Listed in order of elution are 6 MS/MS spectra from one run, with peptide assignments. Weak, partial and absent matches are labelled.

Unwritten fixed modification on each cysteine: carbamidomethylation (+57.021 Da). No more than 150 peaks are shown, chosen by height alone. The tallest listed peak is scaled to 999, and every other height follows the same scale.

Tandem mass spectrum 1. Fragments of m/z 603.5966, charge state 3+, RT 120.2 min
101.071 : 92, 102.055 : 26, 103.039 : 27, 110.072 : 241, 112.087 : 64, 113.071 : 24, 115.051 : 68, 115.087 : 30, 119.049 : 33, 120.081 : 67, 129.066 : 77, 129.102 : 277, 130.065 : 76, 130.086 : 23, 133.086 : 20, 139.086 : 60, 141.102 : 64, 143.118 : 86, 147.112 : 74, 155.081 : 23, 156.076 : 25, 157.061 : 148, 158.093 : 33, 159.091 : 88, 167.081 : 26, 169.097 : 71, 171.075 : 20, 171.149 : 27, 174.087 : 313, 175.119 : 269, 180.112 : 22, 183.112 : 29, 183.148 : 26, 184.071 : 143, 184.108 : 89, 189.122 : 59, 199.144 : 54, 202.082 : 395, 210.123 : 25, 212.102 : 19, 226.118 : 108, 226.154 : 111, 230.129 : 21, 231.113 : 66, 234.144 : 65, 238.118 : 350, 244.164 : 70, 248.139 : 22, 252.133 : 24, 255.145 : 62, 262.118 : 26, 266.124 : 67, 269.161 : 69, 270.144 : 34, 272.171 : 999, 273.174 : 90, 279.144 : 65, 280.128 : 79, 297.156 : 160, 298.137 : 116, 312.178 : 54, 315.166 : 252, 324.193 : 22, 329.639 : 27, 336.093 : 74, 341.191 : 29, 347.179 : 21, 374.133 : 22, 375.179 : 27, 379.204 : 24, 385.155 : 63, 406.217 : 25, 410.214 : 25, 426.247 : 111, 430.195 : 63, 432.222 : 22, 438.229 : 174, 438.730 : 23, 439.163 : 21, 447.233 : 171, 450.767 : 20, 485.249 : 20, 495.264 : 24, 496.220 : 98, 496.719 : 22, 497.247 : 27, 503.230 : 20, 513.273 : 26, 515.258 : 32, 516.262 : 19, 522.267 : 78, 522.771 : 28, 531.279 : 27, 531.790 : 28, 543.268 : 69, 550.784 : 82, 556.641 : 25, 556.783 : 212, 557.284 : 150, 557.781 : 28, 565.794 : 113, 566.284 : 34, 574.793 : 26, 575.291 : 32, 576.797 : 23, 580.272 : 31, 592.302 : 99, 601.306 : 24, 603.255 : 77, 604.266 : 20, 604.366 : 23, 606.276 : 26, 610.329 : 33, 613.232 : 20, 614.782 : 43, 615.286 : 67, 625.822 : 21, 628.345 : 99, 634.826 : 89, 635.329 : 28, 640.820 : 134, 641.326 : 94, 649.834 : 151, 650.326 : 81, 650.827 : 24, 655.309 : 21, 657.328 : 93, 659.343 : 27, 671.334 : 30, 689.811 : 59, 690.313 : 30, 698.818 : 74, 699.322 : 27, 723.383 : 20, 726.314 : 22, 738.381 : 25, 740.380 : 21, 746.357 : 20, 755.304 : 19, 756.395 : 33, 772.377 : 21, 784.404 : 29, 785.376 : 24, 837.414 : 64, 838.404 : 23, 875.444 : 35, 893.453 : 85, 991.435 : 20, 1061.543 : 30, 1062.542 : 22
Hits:
* NSLPAS[+79.9663]PAHQLSSS[+79.9663]PR	0.80
* NSLPAS[+79.9663]PAHQLS[+79.9663]SSPR	0.10
* NSLPAS[+79.9663]PAHQLSS[+79.9663]SPR	0.05
Fragment annotation (first sequence): 101.071 imm Q, 110.072 imm H, 112.087 imm R-NH3, 141.102 internal PA-CO, 158.093 y1-NH3, 169.097 internal PA, 174.087 a2, 175.119 y1, 184.071 b2-H2O, 202.082 b2, 255.145 y2-NH3, 266.124 internal HQ, 272.171 y2, 273.174 y2 M+1, 297.156 b3-H2O, 298.137 b3-NH3, 315.166 b3, 336.093 internal PAS[+79.9663], 341.191 y3-H3PO4, 447.233 y8-H3PO4++, 496.220 y8++, 496.719 y8++ M+1, 515.258 y5-H3PO4, 516.262 y5-H3PO4 M+1, 531.279 y10-H3PO4++, 613.232 y5, 614.782 y11-H3PO4++, 628.345 y6-H3PO4, 698.818 y13-H3PO4++, 699.322 y13-H3PO4++ M+1, 726.314 y6, 756.395 y7-H3PO4, 893.453 y8-H3PO4, 991.435 y8, 1061.543 y10-H3PO4, 1062.542 y10-H3PO4 M+1

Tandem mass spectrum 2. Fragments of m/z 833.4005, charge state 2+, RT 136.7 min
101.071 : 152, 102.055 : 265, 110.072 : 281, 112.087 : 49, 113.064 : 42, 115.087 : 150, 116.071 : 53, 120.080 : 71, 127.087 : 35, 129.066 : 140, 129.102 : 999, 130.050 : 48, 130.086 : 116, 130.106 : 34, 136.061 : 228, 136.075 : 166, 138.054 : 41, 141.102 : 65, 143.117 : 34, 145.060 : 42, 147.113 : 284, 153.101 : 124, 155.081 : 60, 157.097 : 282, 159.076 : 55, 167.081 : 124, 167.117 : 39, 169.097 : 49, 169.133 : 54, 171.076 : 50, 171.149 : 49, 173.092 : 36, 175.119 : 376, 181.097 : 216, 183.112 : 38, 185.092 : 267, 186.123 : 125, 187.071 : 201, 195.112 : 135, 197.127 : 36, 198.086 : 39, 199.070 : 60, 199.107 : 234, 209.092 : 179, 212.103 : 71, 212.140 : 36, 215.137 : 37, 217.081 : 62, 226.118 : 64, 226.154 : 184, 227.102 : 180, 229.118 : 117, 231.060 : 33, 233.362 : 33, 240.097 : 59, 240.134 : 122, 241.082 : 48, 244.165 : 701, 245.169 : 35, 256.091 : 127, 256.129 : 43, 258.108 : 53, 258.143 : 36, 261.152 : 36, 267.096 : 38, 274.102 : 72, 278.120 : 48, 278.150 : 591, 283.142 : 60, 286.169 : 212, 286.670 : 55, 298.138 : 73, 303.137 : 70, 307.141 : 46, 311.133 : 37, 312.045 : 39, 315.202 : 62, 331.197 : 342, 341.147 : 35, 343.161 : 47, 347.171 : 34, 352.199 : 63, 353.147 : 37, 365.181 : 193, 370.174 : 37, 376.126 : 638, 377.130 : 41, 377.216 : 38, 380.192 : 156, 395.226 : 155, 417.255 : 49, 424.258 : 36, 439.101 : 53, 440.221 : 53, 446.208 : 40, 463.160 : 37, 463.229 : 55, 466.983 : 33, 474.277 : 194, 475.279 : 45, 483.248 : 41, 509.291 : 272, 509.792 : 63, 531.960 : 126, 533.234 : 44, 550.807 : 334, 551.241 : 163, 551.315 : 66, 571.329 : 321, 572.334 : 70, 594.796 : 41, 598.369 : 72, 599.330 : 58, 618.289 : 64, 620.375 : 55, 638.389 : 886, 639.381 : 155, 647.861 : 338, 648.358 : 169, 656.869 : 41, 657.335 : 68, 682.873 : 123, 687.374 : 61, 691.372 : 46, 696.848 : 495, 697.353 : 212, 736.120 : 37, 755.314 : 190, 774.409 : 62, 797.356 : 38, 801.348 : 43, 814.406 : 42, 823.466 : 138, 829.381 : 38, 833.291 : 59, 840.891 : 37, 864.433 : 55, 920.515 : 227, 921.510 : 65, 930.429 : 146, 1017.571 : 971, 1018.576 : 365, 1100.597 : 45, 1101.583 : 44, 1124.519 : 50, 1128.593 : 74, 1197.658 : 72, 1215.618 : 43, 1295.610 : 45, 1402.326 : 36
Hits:
* GESPPT[+79.9663]PPGQPPISPK	0.99
Fragment annotation: 101.071 imm Q, 102.055 imm E, 129.102 y1-H2O, 130.086 y1-NH3, 130.106 y1-H2O M+1, 147.113 y1, 159.076 a2, 187.071 b2, 226.154 y2-H2O, 244.165 y2, 245.169 y2 M+1, 256.091 b3-H2O, 274.102 b3, 331.197 y3, 353.147 b4-H2O, 376.126 internal PPT[+79.9663], 377.130 internal PPT[+79.9663] M+1, 380.192 internal PPGQ, 395.226 internal PPIS, 463.160 internal SPPT[+79.9663], 509.291 y10++, 509.792 y10++ M+1, 550.807 y11-H3PO4++, 551.241 b6-H3PO4, 599.330 y12-H3PO4++, 620.375 y6-H2O, 638.389 y6, 647.861 y13-H3PO4++, 648.358 y13-H3PO4++ M+1, 691.372 y14-H3PO4++, 696.848 y13++, 697.353 y13++ M+1, 823.466 y8, 920.515 y9, 930.429 b10-H3PO4, 1017.571 y10, 1018.576 y10 M+1, 1197.658 y12-H3PO4

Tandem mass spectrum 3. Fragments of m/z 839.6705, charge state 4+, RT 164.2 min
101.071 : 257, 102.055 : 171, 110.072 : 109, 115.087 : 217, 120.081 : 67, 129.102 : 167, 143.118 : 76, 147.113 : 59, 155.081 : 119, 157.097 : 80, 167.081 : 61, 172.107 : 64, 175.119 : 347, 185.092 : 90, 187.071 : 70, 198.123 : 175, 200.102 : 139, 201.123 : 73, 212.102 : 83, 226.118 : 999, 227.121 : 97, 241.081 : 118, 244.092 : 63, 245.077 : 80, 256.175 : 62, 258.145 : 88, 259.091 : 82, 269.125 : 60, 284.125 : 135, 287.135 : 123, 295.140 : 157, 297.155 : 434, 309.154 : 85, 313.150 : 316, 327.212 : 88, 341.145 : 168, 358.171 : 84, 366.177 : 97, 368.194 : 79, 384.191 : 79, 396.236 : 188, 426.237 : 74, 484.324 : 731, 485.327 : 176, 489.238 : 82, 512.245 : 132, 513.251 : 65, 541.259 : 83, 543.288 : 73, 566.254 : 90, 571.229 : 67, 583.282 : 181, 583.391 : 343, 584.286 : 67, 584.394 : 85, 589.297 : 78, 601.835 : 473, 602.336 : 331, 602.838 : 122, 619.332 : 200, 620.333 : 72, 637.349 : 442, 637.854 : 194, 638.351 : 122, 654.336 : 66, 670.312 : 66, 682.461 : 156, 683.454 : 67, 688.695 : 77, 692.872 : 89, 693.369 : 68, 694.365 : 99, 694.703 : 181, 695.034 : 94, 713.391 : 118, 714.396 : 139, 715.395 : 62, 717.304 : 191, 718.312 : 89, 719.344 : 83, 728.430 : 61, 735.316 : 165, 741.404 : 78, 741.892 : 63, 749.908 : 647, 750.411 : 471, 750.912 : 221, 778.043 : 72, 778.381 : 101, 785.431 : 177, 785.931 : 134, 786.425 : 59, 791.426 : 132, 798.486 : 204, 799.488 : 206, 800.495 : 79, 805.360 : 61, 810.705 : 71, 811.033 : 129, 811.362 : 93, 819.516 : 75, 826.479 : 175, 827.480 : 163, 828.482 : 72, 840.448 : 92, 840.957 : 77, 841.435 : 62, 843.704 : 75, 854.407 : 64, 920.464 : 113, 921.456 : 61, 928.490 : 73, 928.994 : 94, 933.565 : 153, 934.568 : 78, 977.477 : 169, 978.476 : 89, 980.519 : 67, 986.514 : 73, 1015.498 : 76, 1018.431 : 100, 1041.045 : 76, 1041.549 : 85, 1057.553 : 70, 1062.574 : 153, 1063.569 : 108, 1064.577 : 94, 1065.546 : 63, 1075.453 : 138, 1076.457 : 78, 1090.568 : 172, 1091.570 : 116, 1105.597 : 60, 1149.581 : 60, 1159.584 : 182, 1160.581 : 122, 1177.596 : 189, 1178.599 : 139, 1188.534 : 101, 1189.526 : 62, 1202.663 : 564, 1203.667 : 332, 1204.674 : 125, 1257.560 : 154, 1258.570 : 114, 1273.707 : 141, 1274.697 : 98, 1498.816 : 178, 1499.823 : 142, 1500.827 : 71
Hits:
* RVAS[+79.9663]GPSPGEGISPQSAQAPQAPGDNHVVPVLR	0.75
* RVASGPS[+79.9663]PGEGISPQSAQAPQAPGDNHVVPVLR	0.25
Fragment annotation (first sequence): 101.071 imm Q, 102.055 imm E, 110.072 imm H, 120.081 b2-NH3++, 155.081 internal GP, 157.097 internal PS-CO, 167.081 internal PS-H2O, 172.107 internal AQ-CO, 175.119 y1, 185.092 internal PS, 187.071 internal GE, 198.123 internal PQ-CO, 200.102 internal AQ, 201.123 internal IS, 226.118 internal PQ, 227.121 internal PQ M+1, 244.092 internal GEG, 256.175 b2, 258.145 internal GIS, 269.125 internal QSA-H2O, 284.125 internal PGE, 287.135 internal QSA, 295.140 internal SPQ-H2O, 297.155 internal QAP, 313.150 internal SPQ, 327.212 b3, 341.145 internal PGEG, 358.171 internal SAQA, 368.194 internal AQAP, 396.236 b4-H3PO4, 484.324 y4, 485.327 y4 M+1, 489.238 b11-H3PO4++, 512.245 internal PQSAQ, 513.251 internal PQSAQ M+1, 541.259 internal PGEGIS, 566.254 internal PQAPGD, 583.282 internal PQSAQA, 583.391 y5, 584.286 internal PQSAQA M+1, 584.394 y5 M+1, 589.297 b13-H3PO4++, 601.835 y11++, 602.336 y11++ M+1, 602.838 y11++ M+2, 619.332 y18+++, 637.349 y12++, 637.854 y12++ M+1, 638.351 y12++ M+2, 682.461 y6, 692.872 y13-NH3++, 693.369 y13-NH3++ M+1, 694.365 y20+++, 694.703 y20+++ M+1, 695.034 y20+++ M+2, 717.304 b7-H2O, 718.312 b7-H2O M+1, 735.316 b7, 741.404 y14-NH3++, 749.908 y14++, 750.411 y14++ M+1, 750.912 y14++ M+2, 785.431 y15++, 785.931 y15++ M+1, 819.516 y7, 920.464 b10-H3PO4, 928.490 y18++, 928.994 y18++ M+1, 933.565 y8, 934.568 y8 M+1, 977.477 b11-H3PO4, 978.476 b11-H3PO4 M+1, 1018.431 b10, 1041.045 y20++, 1041.549 y20++ M+1, 1075.453 b11, 1076.457 b11 M+1, 1090.568 b12-H3PO4, 1091.570 b12-H3PO4 M+1, 1105.597 y10, 1177.596 b13-H3PO4, 1178.599 b13-H3PO4 M+1, 1188.534 b12, 1202.663 y11, 1203.667 y11 M+1, 1204.674 y11 M+2, 1257.560 b13-H2O, 1258.570 b13-H2O M+1, 1273.707 y12, 1498.816 y14, 1499.823 y14 M+1, 1500.827 y14 M+2

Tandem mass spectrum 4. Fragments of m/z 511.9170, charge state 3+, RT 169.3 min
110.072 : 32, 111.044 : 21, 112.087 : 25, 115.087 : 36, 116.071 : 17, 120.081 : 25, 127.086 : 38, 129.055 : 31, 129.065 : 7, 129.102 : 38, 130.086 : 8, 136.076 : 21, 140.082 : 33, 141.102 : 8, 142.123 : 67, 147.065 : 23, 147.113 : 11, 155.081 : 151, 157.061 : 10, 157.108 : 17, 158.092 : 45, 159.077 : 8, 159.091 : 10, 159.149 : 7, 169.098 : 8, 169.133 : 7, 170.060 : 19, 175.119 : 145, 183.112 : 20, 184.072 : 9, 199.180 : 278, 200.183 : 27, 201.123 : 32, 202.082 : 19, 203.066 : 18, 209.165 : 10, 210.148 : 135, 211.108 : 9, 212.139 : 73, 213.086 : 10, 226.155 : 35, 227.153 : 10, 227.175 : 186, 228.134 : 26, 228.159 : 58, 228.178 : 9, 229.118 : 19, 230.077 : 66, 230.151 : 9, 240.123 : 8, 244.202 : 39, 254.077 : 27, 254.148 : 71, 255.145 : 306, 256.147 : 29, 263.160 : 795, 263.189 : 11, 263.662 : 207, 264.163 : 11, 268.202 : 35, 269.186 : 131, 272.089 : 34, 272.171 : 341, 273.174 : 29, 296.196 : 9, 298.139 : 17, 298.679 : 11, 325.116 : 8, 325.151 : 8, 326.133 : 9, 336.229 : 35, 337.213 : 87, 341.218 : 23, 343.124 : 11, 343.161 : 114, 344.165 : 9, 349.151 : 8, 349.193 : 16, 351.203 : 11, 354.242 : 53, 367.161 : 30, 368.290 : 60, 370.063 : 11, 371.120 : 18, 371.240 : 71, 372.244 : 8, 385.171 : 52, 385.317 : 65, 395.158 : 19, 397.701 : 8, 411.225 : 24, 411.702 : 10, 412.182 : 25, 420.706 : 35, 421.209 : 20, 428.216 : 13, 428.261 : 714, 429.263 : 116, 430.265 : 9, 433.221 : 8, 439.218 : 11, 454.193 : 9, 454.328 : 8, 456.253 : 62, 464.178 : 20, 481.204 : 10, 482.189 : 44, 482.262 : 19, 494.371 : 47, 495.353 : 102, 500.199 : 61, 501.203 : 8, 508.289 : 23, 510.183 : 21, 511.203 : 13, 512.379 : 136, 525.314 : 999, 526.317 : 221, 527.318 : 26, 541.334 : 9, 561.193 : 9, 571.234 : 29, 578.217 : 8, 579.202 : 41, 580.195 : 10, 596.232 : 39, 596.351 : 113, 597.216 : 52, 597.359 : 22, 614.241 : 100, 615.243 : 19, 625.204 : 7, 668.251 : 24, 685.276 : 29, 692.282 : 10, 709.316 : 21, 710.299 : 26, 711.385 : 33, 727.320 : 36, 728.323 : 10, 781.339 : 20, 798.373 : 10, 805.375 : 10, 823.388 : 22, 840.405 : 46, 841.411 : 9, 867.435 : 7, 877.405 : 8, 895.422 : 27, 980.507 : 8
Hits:
* ILNDLS[+79.9663]SDAPGVPR	0.70
* ILNDLSS[+79.9663]DAPGVPR	0.25
Fragment annotation (first sequence): 112.087 imm R-NH3, 127.086 internal PG-CO, 141.102 internal AP-CO, 155.081 internal PG, 157.108 y1-H2O, 158.092 y1-NH3, 169.098 internal AP, 175.119 y1, 199.180 a2, 200.183 a2 M+1, 201.123 internal DL-CO, 202.082 internal ND-CO, 203.066 internal SD, 209.165 b2-H2O, 227.175 b2, 228.134 internal LN, 228.178 b2 M+1, 229.118 internal DL, 230.077 internal ND, 254.148 internal PGV, 255.145 y2-NH3, 256.147 y2-NH3 M+1, 263.160 y5++, 263.662 y5++ M+1, 264.163 y5++ M+2, 272.171 y2, 273.174 y2 M+1, 298.679 y6++, 341.218 b3, 343.161 internal LND, 344.165 internal LND M+1, 351.203 internal PGVP, 370.063 internal S[+79.9663]SD, 371.240 y3, 372.244 y3 M+1, 428.261 y4, 429.263 y4 M+1, 430.265 y4 M+2, 439.218 b4-NH3, 508.289 y5-NH3, 525.314 y5, 526.317 y5 M+1, 527.318 y5 M+2, 596.351 y6, 597.359 y6 M+1, 711.385 y7, 840.405 b8-H3PO4, 841.411 b8-H3PO4 M+1, 867.435 y9-H3PO4, 980.507 y10-H3PO4

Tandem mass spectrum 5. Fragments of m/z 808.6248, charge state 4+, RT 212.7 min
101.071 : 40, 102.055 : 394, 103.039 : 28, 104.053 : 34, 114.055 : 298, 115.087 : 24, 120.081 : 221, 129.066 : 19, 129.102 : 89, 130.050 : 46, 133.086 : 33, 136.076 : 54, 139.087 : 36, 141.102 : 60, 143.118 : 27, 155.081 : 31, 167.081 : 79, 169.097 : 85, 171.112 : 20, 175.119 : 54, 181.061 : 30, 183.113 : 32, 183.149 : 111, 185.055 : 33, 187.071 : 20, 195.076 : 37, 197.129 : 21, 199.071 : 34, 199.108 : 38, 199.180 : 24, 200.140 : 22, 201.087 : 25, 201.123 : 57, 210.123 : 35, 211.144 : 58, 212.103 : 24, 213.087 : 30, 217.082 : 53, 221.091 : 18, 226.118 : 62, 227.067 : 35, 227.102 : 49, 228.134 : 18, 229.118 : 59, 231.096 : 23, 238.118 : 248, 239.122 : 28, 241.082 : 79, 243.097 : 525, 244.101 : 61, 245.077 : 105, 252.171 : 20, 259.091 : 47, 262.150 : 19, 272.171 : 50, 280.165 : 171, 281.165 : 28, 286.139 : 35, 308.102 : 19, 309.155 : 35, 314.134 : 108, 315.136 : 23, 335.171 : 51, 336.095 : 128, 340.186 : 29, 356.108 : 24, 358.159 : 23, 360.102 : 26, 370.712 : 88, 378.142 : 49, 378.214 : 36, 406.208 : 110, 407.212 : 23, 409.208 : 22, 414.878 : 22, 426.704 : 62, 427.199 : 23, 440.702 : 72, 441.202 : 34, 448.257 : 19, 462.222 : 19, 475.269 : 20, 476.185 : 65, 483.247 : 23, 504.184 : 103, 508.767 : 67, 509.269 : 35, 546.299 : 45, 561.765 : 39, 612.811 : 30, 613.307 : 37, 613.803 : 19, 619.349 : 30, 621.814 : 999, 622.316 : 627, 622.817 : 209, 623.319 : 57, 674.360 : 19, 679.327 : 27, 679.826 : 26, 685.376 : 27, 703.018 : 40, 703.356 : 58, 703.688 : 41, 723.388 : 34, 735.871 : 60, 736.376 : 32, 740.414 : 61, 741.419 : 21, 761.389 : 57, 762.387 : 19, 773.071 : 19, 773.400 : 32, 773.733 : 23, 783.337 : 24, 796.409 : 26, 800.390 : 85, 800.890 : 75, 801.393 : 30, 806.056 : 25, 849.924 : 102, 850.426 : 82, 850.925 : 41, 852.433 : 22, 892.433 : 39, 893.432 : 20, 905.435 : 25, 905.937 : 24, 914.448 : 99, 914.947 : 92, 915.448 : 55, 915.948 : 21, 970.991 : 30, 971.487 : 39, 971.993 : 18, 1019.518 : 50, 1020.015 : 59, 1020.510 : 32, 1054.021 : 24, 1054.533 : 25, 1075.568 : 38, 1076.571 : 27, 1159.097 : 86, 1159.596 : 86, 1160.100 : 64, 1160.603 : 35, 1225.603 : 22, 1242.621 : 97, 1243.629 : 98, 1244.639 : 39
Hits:
* [+42.0106]-AEAPAS[+79.9663]PAPLS[+79.9663]PLEVELDPEFEPQSRPR	0.99
Fragment annotation: 101.071 imm Q, 102.055 imm E, 114.055 b1, 120.081 imm F, 141.102 internal AP-CO, 169.097 internal AP, 175.119 y1, 183.149 internal PL-CO, 199.108 internal PE-CO, 201.087 internal EA, 201.123 internal EV-CO, 211.144 internal PL, 213.087 internal DP, 226.118 internal PQ, 227.102 internal PE, 229.118 internal EV, 243.097 b2, 244.101 b2 M+1, 272.171 y2, 286.139 a3, 314.134 b3, 315.136 b3 M+1, 336.095 internal PAS[+79.9663], 340.186 internal PLE, 358.159 internal EVE, 370.712 y6++, 378.142 internal PLS[+79.9663], 414.878 y10+++, 504.184 internal PAS[+79.9663]PA, 508.767 y8++, 509.269 y8++ M+1, 612.811 y10-H2O++, 613.307 y10-H2O++ M+1, 621.814 y10++, 622.316 y10++ M+1, 622.817 y10++ M+2, 623.319 y10++ M+3, 679.327 y11++, 679.826 y11++ M+1, 723.388 y6-NH3, 735.871 y12++, 736.376 y12++ M+1, 740.414 y6, 741.419 y6 M+1, 800.390 y13++, 800.890 y13++ M+1, 801.393 y13++ M+2, 849.924 y14++, 850.426 y14++ M+1, 850.925 y14++ M+2, 852.433 y7-NH3, 905.435 y15-H2O++, 905.937 y15-H2O++ M+1, 914.448 y15++, 914.947 y15++ M+1, 915.448 y15++ M+2, 915.948 y15++ M+3, 970.991 y16++, 971.487 y16++ M+1, 971.993 y16++ M+2, 1019.518 y17++, 1020.015 y17++ M+1, 1020.510 y17++ M+2, 1054.021 y18-H3PO4++, 1159.097 y20-H3PO4++, 1159.596 y20-H3PO4++ M+1, 1160.100 y20-H3PO4++ M+2, 1160.603 y20-H3PO4++ M+3, 1225.603 y10-NH3, 1242.621 y10, 1243.629 y10 M+1, 1244.639 y10 M+2

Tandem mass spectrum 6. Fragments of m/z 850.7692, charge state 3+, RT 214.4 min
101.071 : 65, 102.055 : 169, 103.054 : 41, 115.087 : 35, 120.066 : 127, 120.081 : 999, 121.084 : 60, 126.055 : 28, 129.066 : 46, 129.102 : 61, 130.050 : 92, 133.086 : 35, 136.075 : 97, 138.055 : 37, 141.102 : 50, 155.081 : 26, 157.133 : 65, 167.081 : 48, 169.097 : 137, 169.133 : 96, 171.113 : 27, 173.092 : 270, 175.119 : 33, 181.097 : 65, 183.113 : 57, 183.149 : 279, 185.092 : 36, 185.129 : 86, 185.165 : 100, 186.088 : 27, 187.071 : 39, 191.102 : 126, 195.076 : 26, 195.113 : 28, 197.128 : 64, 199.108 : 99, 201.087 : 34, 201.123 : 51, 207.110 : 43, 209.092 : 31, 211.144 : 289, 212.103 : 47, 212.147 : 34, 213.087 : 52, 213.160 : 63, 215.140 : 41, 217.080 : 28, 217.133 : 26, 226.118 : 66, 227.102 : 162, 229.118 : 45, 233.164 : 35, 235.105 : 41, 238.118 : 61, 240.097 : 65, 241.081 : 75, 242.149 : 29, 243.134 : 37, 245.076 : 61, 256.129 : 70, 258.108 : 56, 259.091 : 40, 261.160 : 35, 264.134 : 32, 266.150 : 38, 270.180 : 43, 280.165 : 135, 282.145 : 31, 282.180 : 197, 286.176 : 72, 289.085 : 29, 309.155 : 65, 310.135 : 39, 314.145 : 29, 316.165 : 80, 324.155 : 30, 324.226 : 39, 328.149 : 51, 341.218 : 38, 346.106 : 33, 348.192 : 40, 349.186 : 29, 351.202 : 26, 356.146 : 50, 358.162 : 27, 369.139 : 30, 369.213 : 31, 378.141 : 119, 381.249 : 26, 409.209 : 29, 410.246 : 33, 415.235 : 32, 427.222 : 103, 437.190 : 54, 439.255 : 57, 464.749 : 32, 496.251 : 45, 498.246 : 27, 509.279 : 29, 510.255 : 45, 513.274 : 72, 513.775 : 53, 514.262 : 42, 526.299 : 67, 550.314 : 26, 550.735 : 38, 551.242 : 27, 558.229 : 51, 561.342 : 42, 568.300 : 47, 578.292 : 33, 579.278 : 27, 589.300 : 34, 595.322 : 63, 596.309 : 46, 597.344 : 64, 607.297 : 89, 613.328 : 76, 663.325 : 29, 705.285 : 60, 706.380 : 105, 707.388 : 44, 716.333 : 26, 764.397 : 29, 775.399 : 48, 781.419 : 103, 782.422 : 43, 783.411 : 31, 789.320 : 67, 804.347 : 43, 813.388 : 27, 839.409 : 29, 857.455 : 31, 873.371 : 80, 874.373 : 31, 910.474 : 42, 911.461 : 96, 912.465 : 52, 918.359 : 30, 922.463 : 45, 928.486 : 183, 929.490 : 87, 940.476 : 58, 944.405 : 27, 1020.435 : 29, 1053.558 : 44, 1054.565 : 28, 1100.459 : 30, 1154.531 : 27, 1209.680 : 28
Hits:
* VLGANASPAFPLAPVT[+79.9663]PTEVSFLAT	0.75
* VLGANASPAFPLAPVTPTEVS[+79.9663]FLAT	0.10
* VLGANASPAFPLAPVTPT[+79.9663]EVSFLAT	0.05
Fragment annotation (first sequence): 102.055 y1-H2O, 120.066 y1, 120.081 imm F, 121.084 imm F M+1, 173.092 y2-H2O, 185.165 a2, 191.102 y2, 213.160 b2, 238.118 internal ASP-H2O, 242.149 internal LGA, 256.129 internal ASP, 270.180 b3, 282.180 internal PLA, 286.176 y3-H2O, 314.145 internal GANA, 316.165 internal PAF, 328.149 internal PTE, 341.218 b4, 348.192 internal SFL, 378.141 internal PVT[+79.9663], 381.249 internal LAPV, 526.299 b6, 595.322 b7-H2O, 613.328 b7, 705.285 internal PVT[+79.9663]PTE, 764.397 b9-NH3, 781.419 b9, 782.422 b9 M+1, 910.474 b10-H2O, 911.461 b10-NH3, 912.465 b10-NH3 M+1, 928.486 b10, 929.490 b10 M+1

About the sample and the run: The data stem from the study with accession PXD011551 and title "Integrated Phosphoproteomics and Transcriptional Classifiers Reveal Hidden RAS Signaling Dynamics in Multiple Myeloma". Taxon: Homo sapiens. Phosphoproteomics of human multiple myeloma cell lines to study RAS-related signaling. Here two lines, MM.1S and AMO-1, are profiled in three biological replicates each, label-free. Sample conditions: health: multiple myeloma; strain: AMO-1; extract: phosphopeptide enrichment (Fe3+-IMAC). Peptides were generated by digestion with trypsin. Setup: Q Exactive Plus, HCD.